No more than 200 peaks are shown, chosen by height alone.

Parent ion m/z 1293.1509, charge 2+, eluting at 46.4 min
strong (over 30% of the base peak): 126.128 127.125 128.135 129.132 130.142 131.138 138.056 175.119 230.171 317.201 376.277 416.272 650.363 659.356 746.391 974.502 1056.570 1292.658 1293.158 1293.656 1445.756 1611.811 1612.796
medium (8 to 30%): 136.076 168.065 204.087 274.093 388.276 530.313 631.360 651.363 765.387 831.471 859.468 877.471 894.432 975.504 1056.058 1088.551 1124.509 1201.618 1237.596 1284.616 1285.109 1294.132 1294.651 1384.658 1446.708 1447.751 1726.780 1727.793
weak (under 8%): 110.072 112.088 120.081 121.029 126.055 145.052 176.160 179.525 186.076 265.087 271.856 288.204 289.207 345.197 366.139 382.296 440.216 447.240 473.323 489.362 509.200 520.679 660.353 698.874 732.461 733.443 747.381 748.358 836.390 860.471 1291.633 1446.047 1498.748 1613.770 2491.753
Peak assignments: 1293.656 prec^2+ 13C, 130.142 tag reporter, 126.128 tag reporter, 230.171 tag ion, 131.138 tag reporter, 127.125 tag reporter, 128.135 tag reporter, 129.132 tag reporter, 650.363 y5, 974.502 b7, 1293.158 prec^2+, 1611.811 y13, 175.119 y1, 746.391 b5, 317.201 b1, 659.356 b4, 416.272 b2, 530.313 b3, 859.468 b6, 765.387 y6, 1201.618 b9, 1124.509 y9, 388.276 a2, 975.504 b7 13C, 1285.109 prec-17^2+ 13C, 1088.551 b8, 1284.616 prec-17^2+, 831.471 a6, 1384.658 y11, 651.363 y5 13C, 894.432 y7, 631.360 a4, 136.076 Y immonium, 1237.596 y10, 747.381 y6-18, 660.353 b4 13C, 112.088 R-17 immonium, 120.081 F immonium, 860.471 b6 13C, 288.204 y2, 748.358 y6-17
Peptide call: [+229.1629]-SVNESLN[+0.9840]NLFITEEDYQALR
Confidence in the match: 99%
Modifications: a TMT 6/10/11-plex tag on the N-terminus and deamidation on N7
Error: +0.5 ppm
Intensity explained: 70%
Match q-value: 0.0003
Protein match: Clathrin heavy chain 1 (CLTC, Q00610)

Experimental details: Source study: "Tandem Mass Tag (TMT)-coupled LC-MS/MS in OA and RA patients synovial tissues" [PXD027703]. The origin of the sample is Homo sapiens. Recorded for this sample: run type: fraction series; material: synovial tissue; mixed groups: rheumatoid arthritis pools and osteoarthritis pools; extract: high pH reversed-phase peptide fraction. The digest was prepared with trypsin. Spectra from Q Exactive, fragmentation method HCD.